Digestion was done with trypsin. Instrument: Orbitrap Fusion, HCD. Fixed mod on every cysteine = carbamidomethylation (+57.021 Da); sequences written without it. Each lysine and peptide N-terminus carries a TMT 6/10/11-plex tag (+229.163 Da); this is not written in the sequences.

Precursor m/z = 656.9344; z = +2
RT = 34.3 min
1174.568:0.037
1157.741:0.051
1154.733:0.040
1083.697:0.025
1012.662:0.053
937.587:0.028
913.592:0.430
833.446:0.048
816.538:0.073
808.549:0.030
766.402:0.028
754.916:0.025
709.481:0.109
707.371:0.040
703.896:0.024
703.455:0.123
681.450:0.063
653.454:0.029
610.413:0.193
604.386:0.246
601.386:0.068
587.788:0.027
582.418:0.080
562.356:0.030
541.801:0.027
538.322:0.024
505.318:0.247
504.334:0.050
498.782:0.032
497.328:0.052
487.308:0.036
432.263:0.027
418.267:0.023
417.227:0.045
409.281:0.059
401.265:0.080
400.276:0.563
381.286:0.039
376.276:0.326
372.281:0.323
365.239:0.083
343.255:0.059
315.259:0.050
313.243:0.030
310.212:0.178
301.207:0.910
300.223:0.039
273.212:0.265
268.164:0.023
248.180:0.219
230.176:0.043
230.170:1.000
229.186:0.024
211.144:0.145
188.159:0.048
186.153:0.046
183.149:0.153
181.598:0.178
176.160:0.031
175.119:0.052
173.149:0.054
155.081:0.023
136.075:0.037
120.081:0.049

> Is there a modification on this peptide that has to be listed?
No, nothing to report.

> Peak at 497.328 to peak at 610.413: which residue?
Observed difference: 113.085. Matching residue: leucine or isoleucine (L/I). Residue mass: 113.084.

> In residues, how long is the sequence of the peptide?
Residue count: 8.

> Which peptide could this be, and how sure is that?
AVPLVVEK
Est. probability: 99%
Alternative assignments: none

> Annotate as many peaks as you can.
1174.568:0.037 [unassigned]
1157.741:0.051 [unassigned]
1154.733:0.040 [unassigned]
1083.697:0.025 [unassigned]
1012.662:0.053 [y7]
937.587:0.028 [b7]
913.592:0.430 [y6]
833.446:0.048 [unassigned]
816.538:0.073 [y5]
808.549:0.030 [b6]
766.402:0.028 [unassigned]
754.916:0.025 [unassigned]
709.481:0.109 [b5]
707.371:0.040 [unassigned]
703.896:0.024 [unassigned]
703.455:0.123 [y4]
681.450:0.063 [unassigned]
653.454:0.029 [unassigned]
610.413:0.193 [b4]
604.386:0.246 [y3]
601.386:0.068 [unassigned]
587.788:0.027 [unassigned]
582.418:0.080 [a4]
562.356:0.030 [unassigned]
541.801:0.027 [unassigned]
538.322:0.024 [int PLVVE]
505.318:0.247 [y2]
504.334:0.050 [unassigned]
498.782:0.032 [unassigned]
497.328:0.052 [b3]
487.308:0.036 [y2-H2O]
432.263:0.027 [unassigned]
418.267:0.023 [unassigned]
417.227:0.045 [unassigned]
409.281:0.059 [int VPLV]
401.265:0.080 [unassigned]
400.276:0.563 [b2]
381.286:0.039 [unassigned]
376.276:0.326 [y1]
372.281:0.323 [a2]
365.239:0.083 [unassigned]
343.255:0.059 [unassigned]
315.259:0.050 [unassigned]
313.243:0.030 [unassigned]
310.212:0.178 [int VPL]
301.207:0.910 [b1]
300.223:0.039 [unassigned]
273.212:0.265 [a1]
268.164:0.023 [unassigned]
248.180:0.219 [unassigned]
230.176:0.043 [unassigned]
230.170:1.000 [cleaved tag]
229.186:0.024 [unassigned]
211.144:0.145 [int PL]
188.159:0.048 [unassigned]
186.153:0.046 [unassigned]
183.149:0.153 [int PL-CO]
181.598:0.178 [unassigned]
176.160:0.031 [unassigned]
175.119:0.052 [unassigned]
173.149:0.054 [unassigned]
155.081:0.023 [unassigned]
136.075:0.037 [unassigned]
120.081:0.049 [unassigned]